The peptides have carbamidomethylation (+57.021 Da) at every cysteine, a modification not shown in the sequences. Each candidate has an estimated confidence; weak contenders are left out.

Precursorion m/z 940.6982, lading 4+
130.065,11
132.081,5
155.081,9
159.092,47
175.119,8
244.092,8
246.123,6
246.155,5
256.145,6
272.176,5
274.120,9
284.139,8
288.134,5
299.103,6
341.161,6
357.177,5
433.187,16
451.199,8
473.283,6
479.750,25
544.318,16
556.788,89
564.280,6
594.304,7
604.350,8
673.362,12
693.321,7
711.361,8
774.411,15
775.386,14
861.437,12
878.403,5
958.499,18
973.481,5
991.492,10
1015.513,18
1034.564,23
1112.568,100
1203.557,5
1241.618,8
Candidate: YTWLEQGILDQSEGTGPWIASWEPGPSTEANLAR
Posterior probability: 0.90
Alternative assignments: none
Molecular formula: C169H247N43O55
Calculated mass: 3758.7853 Da
Error: -5.7 ppm
Explained intensity: 84%
Bond coverage: 16 of 33
Protein: Probable acyl-CoA dehydrogenase FadE10 (fadE10, P9WQF7)
Residues: 604-637
Protein's organism: Mycobacterium tuberculosis
Labelled peaks:
y1	175.12
y2	246.16
y4	473.28
y5	544.32
y6	673.36
y7	774.41
y8	861.44
y9	958.50
y9++	479.75
y10	1015.51
y11	1112.57
y11++	556.79
y12	1241.62
b3	451.20
b4	564.28
b5	693.32
b7	878.40
b8	991.49
b3-H2O	433.19
b8-H2O	973.48
int. GP	155.08
int. DQ	244.09
int. SW-CO	246.12
int. PW-CO	256.15
int. SW	274.12
int. PW	284.14
int. TW	288.13
int. GPW	341.16
int. LDQ	357.18
imm W	159.09

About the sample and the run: Taxon: Mycobacterium tuberculosis TBR27. Conditions of this sample: material: inner membrane domain fraction; medium: Middlebrook 7H9 with OADC. Peptides were produced with trypsin as the protease. Instrument for these spectra: Q Exactive.